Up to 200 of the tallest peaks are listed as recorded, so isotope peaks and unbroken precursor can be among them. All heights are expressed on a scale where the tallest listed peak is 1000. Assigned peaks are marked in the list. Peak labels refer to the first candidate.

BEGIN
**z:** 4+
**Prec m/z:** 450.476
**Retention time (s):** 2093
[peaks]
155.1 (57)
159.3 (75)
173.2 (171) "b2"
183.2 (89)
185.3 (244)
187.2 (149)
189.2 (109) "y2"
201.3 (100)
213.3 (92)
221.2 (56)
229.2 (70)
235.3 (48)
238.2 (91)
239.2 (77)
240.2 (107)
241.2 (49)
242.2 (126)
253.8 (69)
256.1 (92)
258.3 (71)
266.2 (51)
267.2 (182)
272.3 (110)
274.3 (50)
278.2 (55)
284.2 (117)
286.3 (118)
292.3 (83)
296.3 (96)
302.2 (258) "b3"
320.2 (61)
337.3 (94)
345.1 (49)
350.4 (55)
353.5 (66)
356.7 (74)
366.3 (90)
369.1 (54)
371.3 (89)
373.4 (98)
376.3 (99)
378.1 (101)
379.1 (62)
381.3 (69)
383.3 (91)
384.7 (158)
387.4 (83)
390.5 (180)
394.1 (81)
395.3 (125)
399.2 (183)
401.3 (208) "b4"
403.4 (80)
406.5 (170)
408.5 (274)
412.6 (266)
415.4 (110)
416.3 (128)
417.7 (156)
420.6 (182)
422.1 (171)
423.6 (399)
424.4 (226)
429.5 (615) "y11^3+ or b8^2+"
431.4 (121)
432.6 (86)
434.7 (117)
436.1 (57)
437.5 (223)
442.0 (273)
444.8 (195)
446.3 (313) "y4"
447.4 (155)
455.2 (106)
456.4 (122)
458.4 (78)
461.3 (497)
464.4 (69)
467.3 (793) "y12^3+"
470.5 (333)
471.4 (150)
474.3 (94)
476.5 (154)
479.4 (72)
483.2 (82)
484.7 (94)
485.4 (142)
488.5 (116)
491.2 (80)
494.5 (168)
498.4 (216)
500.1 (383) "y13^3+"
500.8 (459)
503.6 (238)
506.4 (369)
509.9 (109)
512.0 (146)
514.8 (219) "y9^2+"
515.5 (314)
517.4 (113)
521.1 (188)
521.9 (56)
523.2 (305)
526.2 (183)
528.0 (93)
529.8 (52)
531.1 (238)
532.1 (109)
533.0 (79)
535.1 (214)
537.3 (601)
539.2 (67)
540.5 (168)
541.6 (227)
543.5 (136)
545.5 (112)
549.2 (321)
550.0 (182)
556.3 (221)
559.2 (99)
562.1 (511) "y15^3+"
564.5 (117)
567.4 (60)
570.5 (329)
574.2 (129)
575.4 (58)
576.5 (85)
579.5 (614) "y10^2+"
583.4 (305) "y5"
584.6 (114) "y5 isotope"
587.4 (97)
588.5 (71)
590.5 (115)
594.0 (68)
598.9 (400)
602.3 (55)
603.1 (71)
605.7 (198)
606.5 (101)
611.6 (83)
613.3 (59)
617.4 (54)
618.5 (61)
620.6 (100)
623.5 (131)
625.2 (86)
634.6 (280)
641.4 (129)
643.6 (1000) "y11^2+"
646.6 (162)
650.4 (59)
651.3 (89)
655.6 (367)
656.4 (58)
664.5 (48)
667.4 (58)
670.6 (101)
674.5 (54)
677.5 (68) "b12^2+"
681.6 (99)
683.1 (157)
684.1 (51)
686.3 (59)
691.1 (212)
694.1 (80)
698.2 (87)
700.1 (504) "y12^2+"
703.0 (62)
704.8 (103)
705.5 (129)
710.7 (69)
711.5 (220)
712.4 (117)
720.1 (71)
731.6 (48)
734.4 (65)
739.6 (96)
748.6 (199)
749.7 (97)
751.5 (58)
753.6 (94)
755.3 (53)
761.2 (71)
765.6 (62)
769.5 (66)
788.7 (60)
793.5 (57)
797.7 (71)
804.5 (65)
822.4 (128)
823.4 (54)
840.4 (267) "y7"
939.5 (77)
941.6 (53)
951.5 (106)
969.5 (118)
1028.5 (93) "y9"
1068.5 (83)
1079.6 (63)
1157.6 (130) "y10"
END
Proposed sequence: DGEVIKESTQEHKEVA (confident, 99%)
Formula: C75H123N21O30
Theoretical neutral mass: 1797.8745 Da
Matched intensity: 22%
Bond coverage: 11 of 15
Organism: Pogona vitticeps

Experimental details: The sample analysed here came from Pogona vitticeps. The study profiles transcriptome and proteome changes across the hibernation season in a reptile, the central bearded dragon. Brain, heart and skeletal muscle were taken from three male animals per time point; proteomics compared late hibernation with 2 months post-arousal using label-free quantification. Protein cleavage by trypsin. The data come from Orbitrap Fusion Lumos. Fragments were measured at unit resolution, so match them within 0.5 m/z.